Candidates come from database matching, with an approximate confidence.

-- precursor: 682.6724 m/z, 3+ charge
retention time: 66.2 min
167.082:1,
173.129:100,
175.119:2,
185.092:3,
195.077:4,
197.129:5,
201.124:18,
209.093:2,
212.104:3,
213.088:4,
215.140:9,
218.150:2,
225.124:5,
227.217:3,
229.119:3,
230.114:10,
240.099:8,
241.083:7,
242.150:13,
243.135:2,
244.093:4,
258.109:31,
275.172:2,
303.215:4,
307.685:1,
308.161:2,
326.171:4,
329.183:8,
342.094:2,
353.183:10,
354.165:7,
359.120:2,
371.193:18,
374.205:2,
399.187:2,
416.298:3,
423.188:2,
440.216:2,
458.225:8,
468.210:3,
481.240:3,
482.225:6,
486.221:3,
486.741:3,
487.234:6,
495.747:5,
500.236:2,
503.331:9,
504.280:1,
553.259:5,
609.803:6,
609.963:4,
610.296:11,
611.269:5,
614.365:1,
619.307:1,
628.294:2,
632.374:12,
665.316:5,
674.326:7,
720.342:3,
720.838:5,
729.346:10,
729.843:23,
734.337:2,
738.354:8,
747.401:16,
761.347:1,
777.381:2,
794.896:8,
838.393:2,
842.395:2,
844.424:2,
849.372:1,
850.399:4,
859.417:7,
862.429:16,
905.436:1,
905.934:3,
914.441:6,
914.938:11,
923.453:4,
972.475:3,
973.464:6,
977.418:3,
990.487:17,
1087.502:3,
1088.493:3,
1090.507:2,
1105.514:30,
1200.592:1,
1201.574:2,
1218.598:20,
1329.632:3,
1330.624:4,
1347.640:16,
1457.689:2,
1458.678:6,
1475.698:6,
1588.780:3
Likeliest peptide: SLQEIQELDQDDESLRK - 0.99
Precursor mass error: +2.0 ppm | Bonds covered: 14 of 16 | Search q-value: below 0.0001 | Protein match: Rho GDP-dissociation inhibitor 1 (arhgdia, Q802W6) | Position in protein: 33-49 | Taxon: Danio rerio | Neutral mass: 2044.995 Da | Order not shown by the fragments: S1-L2, R16-K17
Peak annotations:
173.129	a2+
201.124	b2+
215.140	EI-CO internal
225.124	EI-H2O internal
229.119	LD internal
230.114	QE-CO internal
240.099	QE-H2O internal
242.150	LQ internal
243.135	EI internal
244.093	DQ internal
258.109	QE internal
303.215	y2+
307.685	y5-H2O++
329.183	b3+
353.183	LQE-H2O internal
359.120	DQD internal
371.193	LQE internal
374.205	y6++
416.298	y3+
440.216	b4-H2O+
458.225	b4+
486.221	QELD internal
486.741	y8-H2O++
487.234	y8-NH3++
495.747	y8++
500.236	EIQE internal
503.331	y4+
553.259	y9++
609.803	y10++
614.365	y5-H2O+
632.374	y5+
665.316	y11-H2O++
674.326	y11++
729.346	y12-H2O++
729.843	y12-NH3++
738.354	y12++
747.401	y6+
794.896	y13++
844.424	y7-H2O+
859.417	y14++
862.429	y7+
914.441	y15-H2O++
914.938	y15-NH3++
923.453	y15++
972.475	y8-H2O+
973.464	y8-NH3+
990.487	y8+
1087.502	y9-H2O+
1088.493	y9-NH3+
1105.514	y9+
1200.592	y10-H2O+
1201.574	y10-NH3+
1218.598	y10+
1329.632	y11-H2O+
1330.624	y11-NH3+
1347.640	y11+
1457.689	y12-H2O+
1458.678	y12-NH3+
1475.698	y12+
1588.780	y13+

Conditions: This one is from Danio rerio. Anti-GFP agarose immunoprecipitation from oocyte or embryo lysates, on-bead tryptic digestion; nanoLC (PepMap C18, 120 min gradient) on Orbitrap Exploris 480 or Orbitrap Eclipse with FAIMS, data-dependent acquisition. Digestion of the proteins employed trypsin. For these spectra the fragmentation method was HCD.